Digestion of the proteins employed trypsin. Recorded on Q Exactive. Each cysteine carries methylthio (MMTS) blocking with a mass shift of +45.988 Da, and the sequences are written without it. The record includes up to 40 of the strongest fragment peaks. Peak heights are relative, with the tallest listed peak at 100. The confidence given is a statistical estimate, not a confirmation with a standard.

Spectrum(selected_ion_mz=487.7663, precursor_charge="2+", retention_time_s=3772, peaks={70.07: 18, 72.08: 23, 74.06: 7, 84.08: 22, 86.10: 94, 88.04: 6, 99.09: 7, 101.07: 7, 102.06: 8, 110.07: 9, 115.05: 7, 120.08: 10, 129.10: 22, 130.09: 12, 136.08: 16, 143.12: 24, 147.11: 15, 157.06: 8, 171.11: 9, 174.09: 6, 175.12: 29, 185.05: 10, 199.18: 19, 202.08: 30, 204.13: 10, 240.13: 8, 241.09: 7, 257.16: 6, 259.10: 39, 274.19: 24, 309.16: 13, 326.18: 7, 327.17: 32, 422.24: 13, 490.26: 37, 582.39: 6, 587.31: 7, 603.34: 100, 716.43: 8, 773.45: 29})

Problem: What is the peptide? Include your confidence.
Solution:
- SNGIISEVR 99%

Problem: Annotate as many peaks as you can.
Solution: 175.12 -> y1, 274.19 -> y2, 490.26 -> y4, 603.34 -> y5, 716.43 -> y6, 773.45 -> y7, 202.08 -> b2, 259.10 -> b3, 257.16 -> y2-NH3, 185.05 -> b2-NH3, 241.09 -> b3-H2O, 174.09 -> a2, 143.12 -> internal GI-CO, 171.11 -> internal GI, 72.08 -> imm V, 86.10 -> imm L/I, 102.06 -> imm E

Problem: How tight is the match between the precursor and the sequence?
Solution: The expected m/z is 487.7669, making the error -1.2 ppm.

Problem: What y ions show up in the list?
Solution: y1, y2, y4, y5, y6 and y7.

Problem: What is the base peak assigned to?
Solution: The signal at m/z 603.34 corresponds to y5, namely the last 5 residues (ISEVR), charge 1+.